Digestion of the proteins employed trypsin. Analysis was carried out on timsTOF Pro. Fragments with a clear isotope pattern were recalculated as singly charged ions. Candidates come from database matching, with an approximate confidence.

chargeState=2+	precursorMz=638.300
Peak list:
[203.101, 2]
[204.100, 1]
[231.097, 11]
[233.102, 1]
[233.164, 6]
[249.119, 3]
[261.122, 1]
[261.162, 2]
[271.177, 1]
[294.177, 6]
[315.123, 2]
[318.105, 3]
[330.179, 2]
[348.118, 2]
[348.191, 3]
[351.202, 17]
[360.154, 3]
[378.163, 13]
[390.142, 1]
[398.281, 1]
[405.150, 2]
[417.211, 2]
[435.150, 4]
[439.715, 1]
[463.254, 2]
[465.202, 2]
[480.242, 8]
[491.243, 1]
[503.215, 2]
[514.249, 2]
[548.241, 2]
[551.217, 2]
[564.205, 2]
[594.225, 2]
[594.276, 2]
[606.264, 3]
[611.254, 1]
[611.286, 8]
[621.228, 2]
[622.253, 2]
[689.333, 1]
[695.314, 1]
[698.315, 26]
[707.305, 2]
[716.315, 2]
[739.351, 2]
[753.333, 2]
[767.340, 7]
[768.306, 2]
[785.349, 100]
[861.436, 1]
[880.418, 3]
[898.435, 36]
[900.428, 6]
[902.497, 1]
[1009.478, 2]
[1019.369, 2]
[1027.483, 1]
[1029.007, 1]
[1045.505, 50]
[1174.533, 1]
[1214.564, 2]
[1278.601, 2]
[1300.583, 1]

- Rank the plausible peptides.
    TEFISSMEGFK (99%)

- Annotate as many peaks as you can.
  294.177: y2 +FK, 351.202: y3 +G, 480.242: y4 +E, 611.286: y5 +M, 698.315: y6 +S, 785.349: y7 +S, 898.435: y8 +I, 1045.505: y9 +F, 1174.533: y10 +E, 231.097: b2 +TE, 378.163: b3 +F, 491.243: b4 +I, 767.340: y7-H2O, 880.418: y8-H2O, 1027.483: y9-H2O, 514.249: y9-H2O(2+), 360.154: b3-H2O, 203.101: a2, 463.254: a4, 330.179: FIS-H2O internal, 348.118: SME internal, 348.191: FIS internal, 435.150: SSME internal

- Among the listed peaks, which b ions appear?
  b2, b3 and b4.

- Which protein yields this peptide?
  Gamma-glutamyl hydrolase (Ggh, Q9Z0L8), residues 224 to 234.

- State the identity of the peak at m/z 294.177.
  m/z 294.177 is identified as y2, representing the last 2 residues (FK), charge 1+.